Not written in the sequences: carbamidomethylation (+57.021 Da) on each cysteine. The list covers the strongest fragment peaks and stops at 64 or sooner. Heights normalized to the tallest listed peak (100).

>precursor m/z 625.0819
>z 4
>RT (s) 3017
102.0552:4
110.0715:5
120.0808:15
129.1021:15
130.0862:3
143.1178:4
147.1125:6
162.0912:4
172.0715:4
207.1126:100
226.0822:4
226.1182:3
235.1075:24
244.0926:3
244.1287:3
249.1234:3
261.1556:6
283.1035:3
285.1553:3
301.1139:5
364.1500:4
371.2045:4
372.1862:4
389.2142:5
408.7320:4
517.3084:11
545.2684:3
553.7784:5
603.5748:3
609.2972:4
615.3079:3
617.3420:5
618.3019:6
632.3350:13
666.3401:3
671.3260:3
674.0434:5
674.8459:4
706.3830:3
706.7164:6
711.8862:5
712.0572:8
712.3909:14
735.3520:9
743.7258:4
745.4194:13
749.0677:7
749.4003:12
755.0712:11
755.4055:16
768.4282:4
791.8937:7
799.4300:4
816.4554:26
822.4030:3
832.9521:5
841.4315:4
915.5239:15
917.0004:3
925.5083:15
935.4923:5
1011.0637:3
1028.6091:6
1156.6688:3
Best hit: SFENGIGKELHEQLVALDKQNK (99%)
Modifications: none
Formula: C109H177N31O36
Calculated monoisotopic mass: 2496.2973 Da
Error: +0.5 ppm
Intensity explained: 83%
Bonds covered: 17 of 21
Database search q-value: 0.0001
Source protein: Carnitine O-palmitoyltransferase 2, mitochondrial (CPT2, P23786)
Location: 86-107
Organism: Homo sapiens
Precursor neutral mass: 2496.298 Da
Residues the ladder does not order: S1-F2, G5-I6, G7-K8, H11-E12
Fragment ions: imm(E) (102.0552), imm(H) (110.0715), imm(F) (120.0808), y1-H2O (129.1021), y1-NH3 (130.0862), y1 (147.1125), int NG (172.0715), a2 (207.1126), int EN-H2O (226.0822), b2 (235.1075), int EN (244.0926), y2-NH3 (244.1287), y2 (261.1556), int ENG-H2O (283.1035), int NGI (285.1553), int ENG (301.1139), b3 (364.1500), y3-H2O (371.2045), y3-NH3 (372.1862), y3 (389.2142), y7++ (408.7320), y4 (517.3084), y5-NH3 (615.3079), y16+++ (617.3420), y5 (632.3350), b12++ (671.3260), y18+++ (674.0434), y12++ (711.8862), y19+++ (712.0572), y19+++ iso1 (712.3909), b13++ (735.3520), y6 (745.4194), y20+++ (755.0712), y20+++ iso1 (755.4055), y13++ (768.4282), b14++ (791.8937), y7-NH3 (799.4300), y7 (816.4554), y14++ (832.9521), b15++ (841.4315), y8 (915.5239), y16-NH3++ (917.0004), y16++ (925.5083), y9 (1028.6091), y10 (1156.6688)

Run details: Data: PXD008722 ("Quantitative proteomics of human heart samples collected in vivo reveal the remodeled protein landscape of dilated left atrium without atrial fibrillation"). Sampled organism(s): Homo sapiens. Conditions of this sample: material: right atrium biopsy; clinical group: mitral valve regurgitation; fraction: 3. Proteins were digested with trypsin. Acquisition details: instrument Q Exactive, fragmentation HCD.